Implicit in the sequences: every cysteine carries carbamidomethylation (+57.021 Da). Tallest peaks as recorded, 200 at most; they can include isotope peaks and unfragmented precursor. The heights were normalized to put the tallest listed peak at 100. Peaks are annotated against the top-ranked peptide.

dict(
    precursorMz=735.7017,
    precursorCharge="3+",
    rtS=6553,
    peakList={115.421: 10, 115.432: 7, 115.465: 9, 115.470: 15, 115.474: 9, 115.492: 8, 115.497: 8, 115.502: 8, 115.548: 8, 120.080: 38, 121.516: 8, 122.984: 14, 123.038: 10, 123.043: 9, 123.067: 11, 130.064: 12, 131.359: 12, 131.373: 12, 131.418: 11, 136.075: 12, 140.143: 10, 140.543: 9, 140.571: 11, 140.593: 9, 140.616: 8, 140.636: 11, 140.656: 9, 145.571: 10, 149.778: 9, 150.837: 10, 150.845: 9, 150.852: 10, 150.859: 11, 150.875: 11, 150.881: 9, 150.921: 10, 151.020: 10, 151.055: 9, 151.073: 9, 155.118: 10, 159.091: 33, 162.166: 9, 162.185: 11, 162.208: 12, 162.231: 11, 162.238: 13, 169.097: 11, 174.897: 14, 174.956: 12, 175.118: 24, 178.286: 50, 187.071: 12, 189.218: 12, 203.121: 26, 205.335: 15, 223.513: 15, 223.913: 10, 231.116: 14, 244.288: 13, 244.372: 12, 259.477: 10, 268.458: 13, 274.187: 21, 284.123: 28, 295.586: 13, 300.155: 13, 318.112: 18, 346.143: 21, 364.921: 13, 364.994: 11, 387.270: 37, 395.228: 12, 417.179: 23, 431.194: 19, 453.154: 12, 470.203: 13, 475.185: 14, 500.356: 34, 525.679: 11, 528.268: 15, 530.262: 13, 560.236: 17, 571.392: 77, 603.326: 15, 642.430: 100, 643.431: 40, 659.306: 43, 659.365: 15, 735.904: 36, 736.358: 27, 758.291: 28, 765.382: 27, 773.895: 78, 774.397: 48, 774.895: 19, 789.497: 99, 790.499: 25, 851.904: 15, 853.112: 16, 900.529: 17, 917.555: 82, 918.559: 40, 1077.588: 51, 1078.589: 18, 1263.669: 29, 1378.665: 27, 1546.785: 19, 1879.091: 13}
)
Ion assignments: 175.118 = y1 +R, 274.187 = y2 +V, 387.270 = y3 +I, 500.356 = y4 +L, 571.392 = y5 +A, 642.430 = y6 +A, 789.497 = y7 +F, 917.555 = y8 +Q, 1077.588 = y9 +C, 1263.669 = y10 +W, 1546.785 = y13 +PAD, 773.895 = y13^2, 231.116 = b2 +VM, 346.143 = b3 +D, 417.179 = b4 +A, 530.262 = b5 +L, 659.306 = b6 +E, 900.529 = y8-NH3, 765.382 = y13-NH3^2, 203.121 = a2, 169.097 = int. PA, 187.071 = int. DA, 284.123 = int. PAD, 300.155 = int. DAL, 318.112 = int. MDA, 431.194 = int. MDAL, 470.203 = int. PADW, 758.291 = int. PADWCQ, 120.080 = immonium F, 159.091 = immonium W, 643.431 = y6 isotope, 774.397 = y13^2 isotope, 774.895 = y13^2 2nd isotope, 790.499 = y7 isotope, 918.559 = y8 isotope, 1078.589 = y9 isotope
Candidate sequences:
1) VMDALEPADWCQFAALIVR (0.99)
PTMs: only the fixed ones; Monoisotopic mass: 2204.0758 Da; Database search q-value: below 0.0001; Protein match: Interleukin-1 receptor-associated kinase 1 (IRAK1, P51617); Residues: 33-51; Species: Homo sapiens

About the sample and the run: The sample was taken from Homo sapiens. Sample conditions: strain: U2OS; material: cells; genotype: overexpression of TMEM55B-GFP; extract: GFP immunoprecipitation, gel bands. Proteins were subjected to digestion with trypsin. Measured on Orbitrap Fusion Lumos (HCD).